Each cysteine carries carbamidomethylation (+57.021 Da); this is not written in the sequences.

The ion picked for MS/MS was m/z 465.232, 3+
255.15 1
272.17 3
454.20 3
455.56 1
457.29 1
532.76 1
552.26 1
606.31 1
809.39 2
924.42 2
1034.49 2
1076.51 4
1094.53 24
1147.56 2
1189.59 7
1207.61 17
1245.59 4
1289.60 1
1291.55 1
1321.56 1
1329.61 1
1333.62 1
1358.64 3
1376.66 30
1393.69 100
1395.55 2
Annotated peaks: y2-NH3 255.15, y2 272.17, y8-NH3^2+ 454.20, y4 457.29, y8 924.42, y10-H2O 1076.51, y10 1094.53, y11-H2O 1189.59, y11 1207.61, p 1393.69
Possible identities:
* WIGLDLSNGKPR and a calcium ion in place of two protons (+37.947 Da), position not fixed by the fragments (low, 40%)
* something unlisted (low, 60%)
Precursor neutral mass: 1392.674 Da

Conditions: Organism of origin: Homo sapiens. The sample: strain: Caco-2; material: cells. Peptides were produced with trypsin as the protease. The mass spectrometer was Q Exactive. The software merged each recognised isotope cluster into one peak at charge 1.